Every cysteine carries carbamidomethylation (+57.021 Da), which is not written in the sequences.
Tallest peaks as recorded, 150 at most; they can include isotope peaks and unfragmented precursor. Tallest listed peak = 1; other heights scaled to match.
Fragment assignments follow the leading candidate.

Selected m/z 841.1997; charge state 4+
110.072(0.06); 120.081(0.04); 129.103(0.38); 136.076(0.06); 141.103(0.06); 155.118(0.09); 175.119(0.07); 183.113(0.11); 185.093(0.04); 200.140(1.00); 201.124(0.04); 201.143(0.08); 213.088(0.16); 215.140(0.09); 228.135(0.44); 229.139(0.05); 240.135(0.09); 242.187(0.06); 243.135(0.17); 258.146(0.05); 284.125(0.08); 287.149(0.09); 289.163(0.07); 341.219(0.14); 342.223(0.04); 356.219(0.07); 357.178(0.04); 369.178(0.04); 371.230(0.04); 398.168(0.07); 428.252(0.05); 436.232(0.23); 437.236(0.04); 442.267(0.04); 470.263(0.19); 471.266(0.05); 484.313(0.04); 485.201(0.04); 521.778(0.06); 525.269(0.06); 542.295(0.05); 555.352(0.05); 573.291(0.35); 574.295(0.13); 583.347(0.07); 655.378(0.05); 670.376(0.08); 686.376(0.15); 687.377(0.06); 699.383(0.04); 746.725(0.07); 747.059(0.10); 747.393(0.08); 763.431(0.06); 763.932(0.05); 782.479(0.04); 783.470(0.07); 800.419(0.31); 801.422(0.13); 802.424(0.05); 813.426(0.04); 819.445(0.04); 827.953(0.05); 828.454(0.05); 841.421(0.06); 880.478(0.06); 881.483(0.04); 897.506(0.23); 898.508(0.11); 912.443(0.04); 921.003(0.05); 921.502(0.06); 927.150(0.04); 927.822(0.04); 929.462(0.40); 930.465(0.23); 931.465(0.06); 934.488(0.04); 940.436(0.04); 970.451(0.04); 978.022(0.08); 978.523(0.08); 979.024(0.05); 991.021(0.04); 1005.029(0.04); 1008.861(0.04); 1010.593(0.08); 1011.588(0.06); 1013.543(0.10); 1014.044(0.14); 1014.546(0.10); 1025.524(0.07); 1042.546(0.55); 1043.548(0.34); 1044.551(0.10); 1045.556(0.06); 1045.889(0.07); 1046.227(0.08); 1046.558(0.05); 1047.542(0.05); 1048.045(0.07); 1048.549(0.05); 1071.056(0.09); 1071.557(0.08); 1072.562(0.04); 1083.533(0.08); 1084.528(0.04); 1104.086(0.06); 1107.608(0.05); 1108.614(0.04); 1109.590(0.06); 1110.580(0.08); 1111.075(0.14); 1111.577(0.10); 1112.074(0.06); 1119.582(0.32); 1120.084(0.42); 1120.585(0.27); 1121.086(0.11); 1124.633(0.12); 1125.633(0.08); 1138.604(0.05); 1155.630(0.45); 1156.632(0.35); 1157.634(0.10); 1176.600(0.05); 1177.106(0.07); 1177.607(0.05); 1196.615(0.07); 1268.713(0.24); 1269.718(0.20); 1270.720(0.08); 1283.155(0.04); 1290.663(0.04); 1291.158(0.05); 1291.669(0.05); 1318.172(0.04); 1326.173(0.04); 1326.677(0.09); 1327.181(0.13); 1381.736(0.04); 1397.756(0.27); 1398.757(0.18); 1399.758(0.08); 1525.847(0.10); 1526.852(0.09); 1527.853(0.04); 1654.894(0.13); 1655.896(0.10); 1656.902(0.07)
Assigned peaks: 110.072 -> imm(H) | 120.081 -> imm(F) | 175.119 -> y1 | 185.093 -> int. PN[Deamidated]-CO | 200.140 -> a2 | 201.143 -> a2 iso1 | 213.088 -> int. PN[Deamidated] | 215.140 -> int. LE-CO | 228.135 -> b2 | 229.139 -> b2 iso1 | 240.135 -> int. EK-H2O | 242.187 -> int. LK | 243.135 -> int. LE | 258.146 -> int. EK | 284.125 -> int. PN[Deamidated]A | 287.149 -> y4(2+) | 289.163 -> y2 | 341.219 -> b3 | 342.223 -> b3 iso1 | 356.219 -> int. ILE | 357.178 -> int. LEN | 371.230 -> int. ELK | 398.168 -> int. NPN[Deamidated]A | 428.252 -> int. LKAD | 436.232 -> y3 | 437.236 -> y3 iso1 | 442.267 -> a4 | 470.263 -> b4 | 471.266 -> b4 iso1 | 484.313 -> int. LELK | 485.201 -> int. PN[Deamidated]ANS | 521.778 -> y8(2+) | 555.352 -> a5 | 573.291 -> y4 | 574.295 -> y4 iso1 | 583.347 -> b5 | 686.376 -> y5 | 687.377 -> y5 iso1 | 699.383 -> y11(2+) | 746.725 -> y19(3+) | 747.059 -> y19(3+) iso1 | 747.393 -> y19(3+) iso2 | 763.431 -> y12(2+) | 763.932 -> y12(2+) iso1 | 782.479 -> b7 | 800.419 -> y6 | 801.422 -> y6 iso1 | 802.424 -> y6 iso2 | 819.445 -> y13-NH3(2+) | 827.953 -> y13(2+) | 828.454 -> y13(2+) iso1 | 880.478 -> b8-NH3 | 881.483 -> b8-NH3 iso1 | 897.506 -> b8 | 898.508 -> b8 iso1 | 912.443 -> y7-NH3 | 921.003 -> y15(2+) | 921.502 -> y15(2+) iso1 | 927.150 -> y24(3+) | 929.462 -> y7 | 930.465 -> y7 iso1 | 931.465 -> y7 iso2 | 978.022 -> y16(2+) | 978.523 -> y16(2+) iso1 | 979.024 -> y16(2+) iso2 | 1005.029 -> y17-NH3(2+) | 1010.593 -> b9 | 1011.588 -> b9 iso1 | 1013.543 -> y17(2+) | 1014.044 -> y17(2+) iso1 | 1014.546 -> y17(2+) iso2 | 1025.524 -> y8-NH3 | 1042.546 -> y8 | 1043.548 -> y8 iso1 | 1044.551 -> y8 iso2 | 1045.556 -> y8 iso3 | 1047.542 -> b19(2+) | 1048.045 -> b19(2+) iso1 | 1048.549 -> b19(2+) iso2 | 1071.056 -> y18(2+) | 1071.557 -> y18(2+) iso1 | 1104.086 -> b20(2+) | 1107.608 -> b10-NH3 | 1108.614 -> b10-NH3 iso1 | 1110.580 -> y19-H2O(2+) | 1111.075 -> y19-NH3(2+) | 1111.577 -> y19-NH3(2+) iso1 | 1112.074 -> y19-NH3(2+) iso2 | 1119.582 -> y19(2+) | 1120.084 -> y19(2+) iso1 | 1120.585 -> y19(2+) iso2 | 1121.086 -> y19(2+) iso3 | 1124.633 -> b10 | 1125.633 -> b10 iso1 | 1138.604 -> y9-NH3 | 1155.630 -> y9 | 1156.632 -> y9 iso1 | 1157.634 -> y9 iso2 | 1176.600 -> y20(2+) | 1177.106 -> y20(2+) iso1 | 1177.607 -> y20(2+) iso2 | 1268.713 -> y10 | 1269.718 -> y10 iso1 | 1270.720 -> y10 iso2 | 1290.663 -> y22(2+) | 1291.158 -> y22(2+) iso1 | 1291.669 -> y22(2+) iso2 | 1326.173 -> y23(2+) | 1326.677 -> y23(2+) iso1 | 1327.181 -> y23(2+) iso2 | 1397.756 -> y11 | 1398.757 -> y11 iso1 | 1399.758 -> y11 iso2 | 1525.847 -> y12 | 1526.852 -> y12 iso1 | 1527.853 -> y12 iso2 | 1654.894 -> y13 | 1655.896 -> y13 iso1 | 1656.902 -> y13 iso2
Proposed peptide: NILELKADLNPN[Deamidated]ANSVEKEIILENLHFNR
Probability correct: 85%
Competing matches: NILELKADLNPNAN[Deamidated]SVEKEIILENLHFNR, 10%
Molecular formula: C148H241N41O48
Monoisotopic mass: 3360.7678 Da
Matched intensity: 87%
Observed mass: 3360.770 Da

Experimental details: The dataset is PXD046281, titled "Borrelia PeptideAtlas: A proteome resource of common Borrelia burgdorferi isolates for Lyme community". The sample derives from Borreliella burgdorferi. The sample: run type: fraction series; strain: B31-5A4; extract: total proteome, high pH reversed-phase fractionation; fraction: fraction 6.